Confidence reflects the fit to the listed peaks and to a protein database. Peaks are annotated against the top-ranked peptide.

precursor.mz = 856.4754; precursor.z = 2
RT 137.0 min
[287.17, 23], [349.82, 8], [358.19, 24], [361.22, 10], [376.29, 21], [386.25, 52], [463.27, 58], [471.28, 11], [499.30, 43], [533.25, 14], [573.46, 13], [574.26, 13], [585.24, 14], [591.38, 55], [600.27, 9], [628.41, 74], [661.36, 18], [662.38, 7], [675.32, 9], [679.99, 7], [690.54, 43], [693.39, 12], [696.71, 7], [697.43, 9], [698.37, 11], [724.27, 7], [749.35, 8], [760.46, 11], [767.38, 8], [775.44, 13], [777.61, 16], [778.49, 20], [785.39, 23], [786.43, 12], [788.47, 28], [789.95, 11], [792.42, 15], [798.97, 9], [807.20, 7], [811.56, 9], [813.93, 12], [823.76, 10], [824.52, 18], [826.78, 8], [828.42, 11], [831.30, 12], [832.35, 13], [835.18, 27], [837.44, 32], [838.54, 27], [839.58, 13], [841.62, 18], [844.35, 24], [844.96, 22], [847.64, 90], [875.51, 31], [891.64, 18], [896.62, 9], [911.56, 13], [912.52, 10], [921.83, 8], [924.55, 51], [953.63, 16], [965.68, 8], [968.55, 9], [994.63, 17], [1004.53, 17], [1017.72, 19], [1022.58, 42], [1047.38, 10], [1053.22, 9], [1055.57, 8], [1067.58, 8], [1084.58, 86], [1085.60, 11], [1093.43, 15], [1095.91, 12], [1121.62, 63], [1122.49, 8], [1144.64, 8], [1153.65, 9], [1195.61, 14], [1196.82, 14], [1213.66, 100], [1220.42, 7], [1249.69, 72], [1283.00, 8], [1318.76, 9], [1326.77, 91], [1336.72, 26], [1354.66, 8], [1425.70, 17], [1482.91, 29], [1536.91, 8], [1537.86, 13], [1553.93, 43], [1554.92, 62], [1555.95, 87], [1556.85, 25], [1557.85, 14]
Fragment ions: 376.29 [y1] | 463.27 [y2] | 591.38 [y3] | 690.54 [y4] | 837.44 [y5] | 924.55 [y6] | 1084.58 [y7] | 1213.66 [y8] | 1326.77 [y9] | 1425.70 [y10] | 287.17 [b1] | 386.25 [b2] | 499.30 [b3] | 628.41 [b4] | 788.47 [b5] | 875.51 [b6] | 1022.58 [b7] | 1121.62 [b8] | 1249.69 [b9] | 1336.72 [b10] | 1067.58 [y7-NH3] | 1195.61 [y8-H2O] | 1004.53 [b7-H2O] | 1318.76 [b10-H2O] | 760.46 [a5] | 847.64 [precursor-H2O²⁺] | 1085.60 [y7 M+1] | 1122.49 [b8 M+1]
Best match: (+229.16)-GVIEC(+57.02)SFVQSK(+229.16) (very strong, 99%)
PTMs: a TMT 6/10/11-plex tag on the N-terminus, carbamidomethylation on C5 and a TMT 6/10/11-plex tag on K11
Calculated mass: 1710.9380 Da
Neutral mass: 1710.936 Da
Peptide ends: one end was not made by the enzyme
Order not shown by the fragments: none

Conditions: Organism(s): Rattus norvegicus. Conditions of this sample: strain: Han Wistar (RjHan:WI); time: 12 weeks on diet; diet: CDAA and CSAA animals mixed in one TMT plex. Cleavage enzyme: trypsin. Instrument and fragmentation method: Orbitrap Fusion Lumos, CID. Fragments were measured at unit resolution, so match them within 0.5 m/z.